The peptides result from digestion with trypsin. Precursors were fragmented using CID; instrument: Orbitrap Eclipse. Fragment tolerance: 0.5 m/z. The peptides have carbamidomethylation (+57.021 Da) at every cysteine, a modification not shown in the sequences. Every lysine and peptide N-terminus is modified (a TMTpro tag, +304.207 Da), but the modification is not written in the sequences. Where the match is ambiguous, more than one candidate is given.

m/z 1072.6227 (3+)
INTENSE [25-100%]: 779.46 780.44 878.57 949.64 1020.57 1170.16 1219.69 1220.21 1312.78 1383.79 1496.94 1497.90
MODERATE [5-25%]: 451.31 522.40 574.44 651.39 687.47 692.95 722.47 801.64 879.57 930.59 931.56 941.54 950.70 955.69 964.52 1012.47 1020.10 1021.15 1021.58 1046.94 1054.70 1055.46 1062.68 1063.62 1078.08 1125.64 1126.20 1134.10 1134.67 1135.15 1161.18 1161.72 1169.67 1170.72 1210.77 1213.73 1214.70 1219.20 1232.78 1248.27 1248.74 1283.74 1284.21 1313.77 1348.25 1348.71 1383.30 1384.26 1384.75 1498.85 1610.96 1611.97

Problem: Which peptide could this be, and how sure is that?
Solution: GIVLNEPSVVAINTNTGGILAVGAEAK [99%]

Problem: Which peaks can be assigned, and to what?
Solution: 451.31 (y1), 522.40 (y2), 651.39 (y3), 722.47 (y4), 779.46 (y5), 878.57 (y6), 949.64 (y7), 1062.68 (y8), 1232.78 (y10), 574.44 (b3), 687.47 (b4), 801.64 (b5), 930.59 (b6), 1213.73 (b9), 1312.78 (b10), 1496.94 (b12), 1610.96 (b13), 964.52 (b16^2+), 1078.08 (b19^2+), 1134.10 (b20^2+), 1170.16 (b21^2+), 1219.69 (b22^2+), 1348.25 (b25^2+), 1383.30 (b26^2+), 780.44 (y5 isotope), 879.57 (y6 isotope), 950.70 (y7 isotope), 1063.62 (y8 isotope), 1214.70 (b9 isotope), 1313.77 (b10 isotope), 1497.90 (b12 isotope), 1611.97 (b13 isotope)

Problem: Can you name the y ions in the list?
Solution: y1, y2, y3, y4, y5, y6, y7, y8 and y10.

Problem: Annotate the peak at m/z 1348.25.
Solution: The peak at m/z 1348.25 is b25^2+: the first 25 residues (GIVLNEPSVVAINTNTGGILAVGAE), charge 2+.

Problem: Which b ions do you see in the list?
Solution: b3, b4, b5, b6, b9, b10, b12, b13, b16, b19, b20, b21, b22, b25 and b26.